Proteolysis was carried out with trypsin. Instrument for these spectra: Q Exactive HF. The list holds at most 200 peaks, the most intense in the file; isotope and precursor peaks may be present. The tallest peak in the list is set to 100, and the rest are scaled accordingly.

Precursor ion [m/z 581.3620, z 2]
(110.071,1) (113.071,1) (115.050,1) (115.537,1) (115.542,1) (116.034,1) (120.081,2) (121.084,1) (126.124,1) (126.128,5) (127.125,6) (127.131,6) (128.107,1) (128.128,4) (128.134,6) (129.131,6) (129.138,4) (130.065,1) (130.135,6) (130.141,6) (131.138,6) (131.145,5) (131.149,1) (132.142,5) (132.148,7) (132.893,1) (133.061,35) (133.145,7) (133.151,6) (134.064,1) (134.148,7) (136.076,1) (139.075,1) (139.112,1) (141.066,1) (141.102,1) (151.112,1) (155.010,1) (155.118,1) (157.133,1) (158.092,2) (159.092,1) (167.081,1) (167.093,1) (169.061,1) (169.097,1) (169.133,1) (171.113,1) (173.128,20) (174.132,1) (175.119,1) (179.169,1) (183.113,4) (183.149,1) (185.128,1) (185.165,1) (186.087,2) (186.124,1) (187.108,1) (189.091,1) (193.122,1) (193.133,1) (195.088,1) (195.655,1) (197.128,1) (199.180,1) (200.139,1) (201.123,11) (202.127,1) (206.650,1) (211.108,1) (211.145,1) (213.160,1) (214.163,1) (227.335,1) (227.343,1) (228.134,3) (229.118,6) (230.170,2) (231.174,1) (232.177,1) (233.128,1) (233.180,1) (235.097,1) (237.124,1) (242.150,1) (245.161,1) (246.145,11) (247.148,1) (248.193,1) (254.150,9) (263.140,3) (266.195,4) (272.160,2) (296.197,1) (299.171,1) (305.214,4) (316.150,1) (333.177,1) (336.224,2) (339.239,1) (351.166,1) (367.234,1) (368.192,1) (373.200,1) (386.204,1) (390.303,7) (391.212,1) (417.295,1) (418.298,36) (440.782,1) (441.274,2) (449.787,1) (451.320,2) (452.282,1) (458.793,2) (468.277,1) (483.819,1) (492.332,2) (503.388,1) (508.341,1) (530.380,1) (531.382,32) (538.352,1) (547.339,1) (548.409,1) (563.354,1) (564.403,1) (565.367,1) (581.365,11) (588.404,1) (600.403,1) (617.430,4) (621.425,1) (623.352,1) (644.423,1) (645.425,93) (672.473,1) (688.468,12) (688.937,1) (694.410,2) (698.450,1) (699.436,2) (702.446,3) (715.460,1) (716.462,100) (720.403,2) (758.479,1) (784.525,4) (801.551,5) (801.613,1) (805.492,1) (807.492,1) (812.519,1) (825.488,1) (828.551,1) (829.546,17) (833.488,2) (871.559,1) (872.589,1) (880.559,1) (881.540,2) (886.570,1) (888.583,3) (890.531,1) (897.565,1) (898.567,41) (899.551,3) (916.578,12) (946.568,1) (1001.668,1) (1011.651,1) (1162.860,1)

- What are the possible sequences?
  (tmtpro)-LLNALSLN
Confidence in the match: 0.99

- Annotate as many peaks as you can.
  115.050: y1-H2O, 116.034: y1-NH3, 126.124: tag reporter, 126.128: tag reporter, 127.125: tag reporter, 127.131: tag reporter, 128.128: tag reporter, 128.134: tag reporter, 129.131: tag reporter, 129.138: tag reporter, 130.135: tag reporter, 130.141: tag reporter, 131.138: tag reporter, 131.145: tag reporter, 131.149: tag reporter, 132.142: tag reporter, 132.148: tag reporter, 133.145: tag reporter, 133.151: tag reporter, 134.148: tag reporter, 157.133: int. AL-CO, 158.092: int. NA-CO, 173.128: int. LS-CO, 174.132: int. LS-CO 13C, 183.113: int. LS-H2O, 185.128: int. AL, 186.087: int. NA, 201.123: int. LS, 202.127: int. LS 13C, 228.134: y2-H2O, 229.118: y2-NH3, 246.145: y2, 247.148: y2 13C, 254.150: int. ALS-H2O, 272.160: int. ALS, 299.171: int. LNA, 305.214: whole tag, 316.150: y3-NH3, 333.177: y3, 386.204: int. NALS, 390.303: a1, 418.298: b1, 503.388: a2, 531.382: b2, 581.365: parent++, 617.430: a3, 645.425: b3, 688.468: a4, 698.450: b4-H2O, 699.436: b4-NH3, 716.462: b4, 801.551: a5, 812.519: b5-NH3, 829.546: b5, 888.583: a6, 898.567: b6-H2O, 899.551: b6-NH3, 916.578: b6, 1011.651: b7-H2O

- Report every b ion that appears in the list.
  b1, b2, b3, b4, b5 and b6.